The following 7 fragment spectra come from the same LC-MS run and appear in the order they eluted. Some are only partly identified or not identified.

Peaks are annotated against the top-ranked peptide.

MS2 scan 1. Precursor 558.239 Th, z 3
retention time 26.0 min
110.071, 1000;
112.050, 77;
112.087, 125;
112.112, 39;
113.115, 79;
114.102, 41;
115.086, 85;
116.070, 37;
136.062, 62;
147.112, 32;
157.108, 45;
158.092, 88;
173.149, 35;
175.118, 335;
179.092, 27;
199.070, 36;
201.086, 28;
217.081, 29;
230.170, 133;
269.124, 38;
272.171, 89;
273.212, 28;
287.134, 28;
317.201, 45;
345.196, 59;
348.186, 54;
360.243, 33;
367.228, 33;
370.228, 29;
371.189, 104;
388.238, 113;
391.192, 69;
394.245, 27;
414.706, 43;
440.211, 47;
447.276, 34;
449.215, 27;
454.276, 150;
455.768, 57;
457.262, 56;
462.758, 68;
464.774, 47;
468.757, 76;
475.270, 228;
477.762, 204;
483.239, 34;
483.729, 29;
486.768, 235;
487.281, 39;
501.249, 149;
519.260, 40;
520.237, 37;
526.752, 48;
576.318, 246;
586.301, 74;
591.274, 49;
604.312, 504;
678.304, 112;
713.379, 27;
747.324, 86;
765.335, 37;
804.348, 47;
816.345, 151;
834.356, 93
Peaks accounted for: {"y1 +R": 175.118, "y3 +SE": 391.192, "y4 +E": 520.237, "y5 +A": 591.274, "y6 +S": 678.304, "b1 +[TMT6plex]-S": 317.201, "b2 +A": 388.238, "b3 +S": 475.270, "b4 +E": 604.312, "b5(2+) +H": 371.189, "b6(2+) +S": 414.706, "y1-H2O": 157.108, "y1-NH3": 158.092, "y2-NH3": 287.134, "y7-H3PO4": 747.324, "y8-H3PO4": 834.356, "b2-H2O": 370.228, "b3-H2O": 457.262, "b4-H2O": 586.301, "b7-H3PO4(2+)": 449.215, "a2": 360.243, "a3": 447.276, "a4": 576.318, "internal SE-H2O": 199.070, "internal AE": 201.086, "internal SE": 217.081, "imm(H)": 110.071, "imm(R-NH3)": 112.087, "tag ion": 230.170}
Sequence: [TMT6plex]-SASEHSS[Phospho]SAESER
Confidence: 0.70
Alternative assignments: [TMT6plex]-SASEHS[Phospho]SSAESER 0.25
Precursor neutral mass: 1671.695 Da

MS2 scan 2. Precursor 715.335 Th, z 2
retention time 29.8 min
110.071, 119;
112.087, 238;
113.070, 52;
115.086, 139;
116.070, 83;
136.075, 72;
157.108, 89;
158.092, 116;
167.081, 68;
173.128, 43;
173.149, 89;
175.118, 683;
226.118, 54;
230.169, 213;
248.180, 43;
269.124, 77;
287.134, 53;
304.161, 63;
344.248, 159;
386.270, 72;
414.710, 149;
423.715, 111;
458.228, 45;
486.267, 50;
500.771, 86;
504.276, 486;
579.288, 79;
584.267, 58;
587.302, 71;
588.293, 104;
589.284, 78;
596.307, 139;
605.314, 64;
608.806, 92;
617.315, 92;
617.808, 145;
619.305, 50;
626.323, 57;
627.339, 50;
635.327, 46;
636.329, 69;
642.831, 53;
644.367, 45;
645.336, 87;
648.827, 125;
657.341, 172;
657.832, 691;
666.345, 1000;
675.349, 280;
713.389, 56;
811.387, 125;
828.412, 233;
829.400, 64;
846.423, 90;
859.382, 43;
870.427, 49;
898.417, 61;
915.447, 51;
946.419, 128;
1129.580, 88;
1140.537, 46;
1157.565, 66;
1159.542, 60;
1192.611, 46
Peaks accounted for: {"y1 +R": 175.118, "y2 +E": 304.161, "y4 +SI": 504.276, "y5 +D": 619.305, "b1 +[TMT6plex]-R": 386.270, "b4 +SGN": 644.367, "y1-H2O": 157.108, "y1-NH3": 158.092, "y2-NH3": 287.134, "y4-H2O": 486.267, "y8-H3PO4": 859.382, "y9-H3PO4": 946.419, "b4-NH3": 627.339, "b5-H3PO4": 713.389, "b6-H3PO4": 828.412, "b6-H3PO4(2+)": 414.710, "b7-H3PO4": 915.447, "b7-H3PO4(2+)": 458.228, "b9-H3PO4": 1157.565, "b9-H3PO4(2+)": 579.288, "p-H3PO4(2+)": 666.345, "imm(R-NH3)": 112.087, "tag ion": 230.169}
Sequence: [TMT6plex]-RSGNS[Phospho]DSIER
Confidence: 0.95
Alternative assignments: n/a
Cleavages seen: 6 of 9 | Precursor neutral mass: 1428.655 Da

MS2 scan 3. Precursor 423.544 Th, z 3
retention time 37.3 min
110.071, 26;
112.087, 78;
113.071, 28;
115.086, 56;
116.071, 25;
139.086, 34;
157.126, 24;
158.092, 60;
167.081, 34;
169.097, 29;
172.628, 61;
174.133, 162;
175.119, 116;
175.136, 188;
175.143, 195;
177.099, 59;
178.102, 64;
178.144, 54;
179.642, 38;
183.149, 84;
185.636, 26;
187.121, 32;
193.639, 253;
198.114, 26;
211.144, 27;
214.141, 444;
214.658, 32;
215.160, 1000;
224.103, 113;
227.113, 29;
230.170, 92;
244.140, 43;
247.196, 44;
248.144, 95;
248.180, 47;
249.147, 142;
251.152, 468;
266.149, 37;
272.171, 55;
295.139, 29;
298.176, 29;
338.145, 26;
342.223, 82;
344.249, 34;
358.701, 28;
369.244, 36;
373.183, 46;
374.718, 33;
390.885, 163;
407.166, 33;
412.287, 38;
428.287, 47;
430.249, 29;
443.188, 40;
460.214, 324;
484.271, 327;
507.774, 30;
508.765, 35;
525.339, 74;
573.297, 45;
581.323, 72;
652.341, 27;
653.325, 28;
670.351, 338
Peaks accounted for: {"y1 +R": 175.119, "b1(2+) +[TMT6plex]-R": 193.639, "b2(2+) +D": 251.152, "y1-NH3": 158.092, "y2-H3PO4": 244.140, "y3-H3PO4": 373.183, "y4-H3PO4": 460.214, "y5-H3PO4": 573.297, "y6-H3PO4": 670.351, "b2-NH3": 484.271, "b3-NH3": 581.323, "p-H3PO4(3+)": 390.885, "internal PIS": 298.176, "imm(R-NH3)": 112.087, "tag ion": 230.170}
Sequence: [TMT6plex]-RDPISES[Phospho]R
Confidence: 0.95
Alternative assignments: n/a
Cleavages seen: 3 of 7 | Precursor neutral mass: 1267.610 Da

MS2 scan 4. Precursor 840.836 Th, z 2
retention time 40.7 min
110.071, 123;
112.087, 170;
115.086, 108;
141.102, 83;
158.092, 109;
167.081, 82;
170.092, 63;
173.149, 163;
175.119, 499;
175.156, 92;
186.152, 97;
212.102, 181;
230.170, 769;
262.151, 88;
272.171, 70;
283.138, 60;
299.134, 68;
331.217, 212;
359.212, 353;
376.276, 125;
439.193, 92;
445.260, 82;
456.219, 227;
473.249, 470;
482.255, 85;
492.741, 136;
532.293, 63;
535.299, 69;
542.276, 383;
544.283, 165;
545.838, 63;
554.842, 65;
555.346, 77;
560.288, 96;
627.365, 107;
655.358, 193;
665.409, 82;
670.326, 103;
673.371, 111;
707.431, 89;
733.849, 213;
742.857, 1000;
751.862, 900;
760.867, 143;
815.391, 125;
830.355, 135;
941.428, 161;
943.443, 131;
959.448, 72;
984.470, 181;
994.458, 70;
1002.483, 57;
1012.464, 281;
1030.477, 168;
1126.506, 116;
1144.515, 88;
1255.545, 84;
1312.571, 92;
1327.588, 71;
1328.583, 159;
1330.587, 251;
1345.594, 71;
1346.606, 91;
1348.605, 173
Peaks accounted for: {"y1 +R": 175.119, "y2 +S": 262.151, "y5 +APN": 544.283, "b1 +[TMT6plex]-E": 359.212, "y1-NH3": 158.092, "y4-NH3": 456.219, "y7-H3PO4": 670.326, "y8-H3PO4": 830.355, "y9-H3PO4": 943.443, "b3-H3PO4": 542.276, "b4-H3PO4": 655.358, "b5-H3PO4": 815.391, "a1": 331.217, "a2": 445.260, "internal APN": 283.138, "internal PNS": 299.134, "imm(R-NH3)": 112.087, "tag ion": 230.170}
Sequence: [TMT6plex]-ENS[Phospho]LC[Carbamidomethyl]GS[Phospho]APNSR
Confidence: 0.99
Alternative assignments: n/a
Cleavages seen: 4 of 11 | Precursor neutral mass: 1679.657 Da

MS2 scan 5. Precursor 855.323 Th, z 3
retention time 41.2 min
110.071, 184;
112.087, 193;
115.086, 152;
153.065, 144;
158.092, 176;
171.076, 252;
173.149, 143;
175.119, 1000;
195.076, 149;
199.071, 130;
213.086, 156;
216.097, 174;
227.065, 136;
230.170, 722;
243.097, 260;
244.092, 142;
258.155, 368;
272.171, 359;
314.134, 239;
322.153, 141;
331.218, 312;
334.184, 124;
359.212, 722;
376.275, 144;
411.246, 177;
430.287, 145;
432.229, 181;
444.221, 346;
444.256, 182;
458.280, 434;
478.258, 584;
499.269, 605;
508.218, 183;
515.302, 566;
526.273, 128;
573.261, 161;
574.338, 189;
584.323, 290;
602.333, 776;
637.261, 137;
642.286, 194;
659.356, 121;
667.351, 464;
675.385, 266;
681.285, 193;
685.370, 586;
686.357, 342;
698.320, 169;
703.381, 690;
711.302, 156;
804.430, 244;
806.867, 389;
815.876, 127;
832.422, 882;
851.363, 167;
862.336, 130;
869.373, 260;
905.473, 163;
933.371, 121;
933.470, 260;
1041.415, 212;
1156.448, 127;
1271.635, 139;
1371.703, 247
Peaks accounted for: {"y1 +R": 175.119, "y2 +M[Oxidation]": 322.153, "y4 +GE": 508.218, "y5 +E": 637.261, "b1 +[TMT6plex]-E": 359.212, "b2 +V": 458.280, "b3 +G": 515.302, "b4 +S": 602.333, "b5 +T": 703.381, "b6 +E": 832.422, "b7 +T": 933.470, "y1-NH3": 158.092, "y2-CH4SO": 258.155, "y2-NH3(2+)": 153.065, "y4-CH4SO": 444.221, "y5-CH4SO": 573.261, "b4-H2O": 584.323, "b5-H2O": 685.370, "a1": 331.218, "a2": 430.287, "a4": 574.338, "a5": 675.385, "a6": 804.430, "a7": 905.473, "internal SQ": 216.097, "internal QD": 244.092, "imm(R-NH3)": 112.087, "tag ion": 230.170}
Sequence: [TMT6plex]-EVGSTETSQDGDAS[Phospho]SS[Phospho]EGEM[Oxidation]R
Confidence: 0.30
Alternative assignments: [TMT6plex]-EVGSTETSQDGDASS[Phospho]S[Phospho]EGEM[Oxidation]R 0.25; [TMT6plex]-EVGSTETSQDGDAS[Phospho]S[Phospho]SEGEM[Oxidation]R 0.20; [TMT6plex]-EVGSTETS[Phospho]QDGDAS[Phospho]SSEGEM[Oxidation]R 0.10
Precursor neutral mass: 2562.947 Da

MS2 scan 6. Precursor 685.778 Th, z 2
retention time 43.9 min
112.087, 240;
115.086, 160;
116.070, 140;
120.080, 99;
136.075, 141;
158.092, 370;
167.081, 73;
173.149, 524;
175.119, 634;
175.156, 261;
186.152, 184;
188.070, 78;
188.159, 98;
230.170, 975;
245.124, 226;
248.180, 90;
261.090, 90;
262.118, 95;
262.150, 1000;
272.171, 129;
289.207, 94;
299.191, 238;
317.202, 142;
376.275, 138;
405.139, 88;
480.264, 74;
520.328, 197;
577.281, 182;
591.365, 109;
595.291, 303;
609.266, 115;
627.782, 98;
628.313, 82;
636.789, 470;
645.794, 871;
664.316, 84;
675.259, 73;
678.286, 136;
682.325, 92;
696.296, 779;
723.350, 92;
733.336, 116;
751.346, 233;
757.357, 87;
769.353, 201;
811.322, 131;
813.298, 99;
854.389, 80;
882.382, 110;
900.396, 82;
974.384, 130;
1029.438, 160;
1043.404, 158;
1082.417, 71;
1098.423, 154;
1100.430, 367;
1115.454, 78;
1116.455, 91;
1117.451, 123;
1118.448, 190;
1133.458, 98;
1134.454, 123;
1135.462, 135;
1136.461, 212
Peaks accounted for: {"y1 +R": 175.119, "y2 +S": 262.150, "y5 +SME": 609.266, "y6 +S": 696.296, "y7 +D": 811.322, "y8 +Y": 974.384, "b3 +[TMT6plex]-S[Phospho]YD": 675.259, "y1-NH3": 158.092, "y2-NH3": 245.124, "y6-H2O": 678.286, "b3-H3PO4": 577.281, "b4-H3PO4": 664.316, "b5-H3PO4": 751.346, "b6-H3PO4": 882.382, "p-H3PO4(2+)": 636.789, "imm(R-NH3)": 112.087, "imm(Y)": 136.075, "tag ion": 230.170}
Sequence: [TMT6plex]-S[Phospho]YDSSMESR
Confidence: 0.95
Alternative assignments: n/a
Cleavages seen: 6 of 8 | Precursor neutral mass: 1369.541 Da

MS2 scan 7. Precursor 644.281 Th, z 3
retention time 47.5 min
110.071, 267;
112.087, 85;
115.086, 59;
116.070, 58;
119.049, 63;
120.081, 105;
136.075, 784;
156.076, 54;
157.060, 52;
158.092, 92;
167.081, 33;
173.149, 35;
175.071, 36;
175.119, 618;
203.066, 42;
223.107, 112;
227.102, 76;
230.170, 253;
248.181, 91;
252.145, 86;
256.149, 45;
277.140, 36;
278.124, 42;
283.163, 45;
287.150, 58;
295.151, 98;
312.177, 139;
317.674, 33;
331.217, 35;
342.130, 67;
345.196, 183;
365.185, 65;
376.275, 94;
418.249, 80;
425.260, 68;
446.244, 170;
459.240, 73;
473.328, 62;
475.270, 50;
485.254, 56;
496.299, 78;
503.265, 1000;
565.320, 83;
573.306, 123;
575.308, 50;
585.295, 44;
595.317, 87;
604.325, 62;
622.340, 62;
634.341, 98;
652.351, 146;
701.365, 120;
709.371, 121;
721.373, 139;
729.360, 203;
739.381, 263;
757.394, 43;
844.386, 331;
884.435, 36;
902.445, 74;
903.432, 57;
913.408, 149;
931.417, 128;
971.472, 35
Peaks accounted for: {"y1 +R": 175.119, "y2 +H": 312.177, "y3 +I": 425.260, "y4 +A": 496.299, "b1 +[TMT6plex]-D": 345.196, "b2 +T": 446.244, "b3 +G": 503.265, "b5 +PE": 729.360, "b6 +D": 844.386, "b7 +S": 931.417, "y1-NH3": 158.092, "y2-NH3": 295.151, "y5-H3PO4": 565.320, "y5-H3PO4(2+)": 283.163, "y6-H3PO4": 652.351, "y7-H3PO4": 739.381, "y8-H3PO4": 902.445, "b3-H2O": 485.254, "b7-H2O": 913.408, "a2": 418.249, "a3": 475.270, "a5": 701.365, "internal SS-H2O": 157.060, "internal SS": 175.071, "internal DS": 203.066, "internal PE": 227.102, "internal PED": 342.130, "imm(H)": 110.071, "imm(R-NH3)": 112.087, "imm(Y)": 136.075, "tag ion": 230.170}
Sequence: [TMT6plex]-DTGPEDSYSSS[Phospho]AIHR
Confidence: 0.95
Alternative assignments: n/a
Cleavages seen: 10 of 14 | Precursor neutral mass: 1929.821 Da

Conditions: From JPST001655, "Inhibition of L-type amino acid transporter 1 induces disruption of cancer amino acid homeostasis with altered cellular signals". The sample was obtained from Homo sapiens. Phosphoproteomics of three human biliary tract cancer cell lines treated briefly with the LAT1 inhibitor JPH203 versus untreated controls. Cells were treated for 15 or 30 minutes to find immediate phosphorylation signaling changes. Experimental condition: material: biliary tract cancer cells; strain: KKU-100; time: 15 min; extract: Fe(III)-IMAC phosphopeptide enrichment. The peptides come from proteins digested with trypsin. Source instrument: Q Exactive.